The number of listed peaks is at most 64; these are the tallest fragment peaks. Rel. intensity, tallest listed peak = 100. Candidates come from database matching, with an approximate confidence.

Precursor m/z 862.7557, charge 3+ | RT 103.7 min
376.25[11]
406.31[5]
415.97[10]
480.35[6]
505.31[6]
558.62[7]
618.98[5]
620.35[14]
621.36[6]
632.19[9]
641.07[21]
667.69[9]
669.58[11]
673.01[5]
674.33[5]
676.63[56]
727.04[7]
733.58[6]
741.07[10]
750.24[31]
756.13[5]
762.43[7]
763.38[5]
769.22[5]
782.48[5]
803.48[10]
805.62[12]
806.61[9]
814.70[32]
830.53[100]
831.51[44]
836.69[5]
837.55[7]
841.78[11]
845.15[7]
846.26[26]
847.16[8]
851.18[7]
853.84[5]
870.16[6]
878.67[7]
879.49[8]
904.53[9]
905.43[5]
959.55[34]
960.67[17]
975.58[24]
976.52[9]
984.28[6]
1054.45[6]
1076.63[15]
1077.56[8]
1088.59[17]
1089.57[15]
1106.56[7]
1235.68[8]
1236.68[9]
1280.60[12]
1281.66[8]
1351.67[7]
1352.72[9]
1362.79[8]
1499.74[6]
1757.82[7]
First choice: [TMT6plex]-MNAQETATGM[Oxidation]AFEEPIDEK[TMT6plex] 99%
Chemical formula: C104[13C]8H178N24[15N]2O39S2
Monoisotopic mass: 2585.2395 Da
Error: +2.2 ppm
Intensity explained: 71%
Species: Homo sapiens
Measured neutral mass: 2585.245 Da
Residues whose order the peaks leave open: M1-Q4, G9-M10
Ion assignments:
y1: 376.25
y5²⁺: 415.97
y6²⁺: 480.35
y2: 505.31
y3: 620.35
y3+i: 621.36
b10²⁺: 641.07
b4: 674.33
b11²⁺: 676.63
y4: 733.58
b12-H2O²⁺: 741.07
b12²⁺: 750.24
y11²⁺: 756.13
b5: 803.48
b13-H2O²⁺: 805.62
b13²⁺: 814.70
y5: 830.53
y5+i: 831.51
y13²⁺: 841.78
b6: 904.53
b6+i: 905.43
y6: 959.55
y6+i: 960.67
b7: 975.58
b7+i: 976.52
b16²⁺: 984.28
b8: 1076.63
b8+i: 1077.56
y7: 1088.59
y8: 1235.68
b10: 1280.60
b10+i: 1281.66
b11: 1351.67

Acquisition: The biological material was derived from Homo sapiens. The sample: run type: fraction series; strain: Jurkat; material: cells; health: T-cell acute lymphoblastic leukemia cell line; time: 4 hours; tmt channels: vehicle (DMSO) x3, ALV1 1 µM, ALV2 1 µM; fraction: 10. Cleaved with trypsin. Peptides were fragmented with CID and the spectra were recorded on Orbitrap Fusion Lumos. Fragment m/z values are accurate only to about 0.5.